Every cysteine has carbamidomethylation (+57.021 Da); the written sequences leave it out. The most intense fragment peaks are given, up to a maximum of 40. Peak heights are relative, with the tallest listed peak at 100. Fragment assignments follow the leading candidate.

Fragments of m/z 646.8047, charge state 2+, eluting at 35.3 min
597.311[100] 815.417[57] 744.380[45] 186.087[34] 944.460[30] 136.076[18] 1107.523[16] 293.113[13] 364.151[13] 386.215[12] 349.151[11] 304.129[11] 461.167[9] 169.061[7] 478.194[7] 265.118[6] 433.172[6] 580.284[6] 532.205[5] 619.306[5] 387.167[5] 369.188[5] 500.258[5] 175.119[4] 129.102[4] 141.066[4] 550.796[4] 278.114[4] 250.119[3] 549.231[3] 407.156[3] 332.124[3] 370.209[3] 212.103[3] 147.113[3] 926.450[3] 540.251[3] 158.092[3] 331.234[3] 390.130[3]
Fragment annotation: 136.076 is Imm-Y, 158.092 is a2, 169.061 is b2-NH3, 175.119 is y1, 186.087 is b2, 212.103 is internal PN, 250.119 is internal NY-CO, 265.118 is internal YE-CO, 278.114 is internal NY, 293.113 is internal YE, 332.124 is b3-NH3, 349.151 is b3, 364.151 is internal YEA, 369.188 is y3-NH3, 386.215 is y3, 407.156 is internal NYE, 461.167 is b4-NH3, 478.194 is b4, 500.258 is y4, 532.205 is b5-NH3, 549.231 is b5, 580.284 is y5-NH3, 597.311 is y5, 744.380 is y6, 815.417 is y7, 926.450 is y8-H2O, 944.460 is y8, 1107.523 is y9
Top candidate: ANYEAFPNPNR, probability 0.99
Modifications: none
Mass error: +0.2 ppm
Bonds covered: 8 of 10
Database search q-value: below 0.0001
Taxon: Sulfurospirillum multivorans
Stretches of unproven order: A1-N2, P9-N10

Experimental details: Organisms in this study: Sulfurospirillum multivorans and Sulfurospirillum cavolei NBRC 109482. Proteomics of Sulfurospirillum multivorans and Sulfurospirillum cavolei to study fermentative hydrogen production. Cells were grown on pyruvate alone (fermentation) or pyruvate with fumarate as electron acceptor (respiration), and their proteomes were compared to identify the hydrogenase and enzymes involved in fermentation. Conditions of this sample: material: cells; extract: crude extract, short SDS gel cleanup. Proteolysis was carried out with trypsin. Mass spectrometer: Orbitrap Fusion. Fragmentation method: HCD.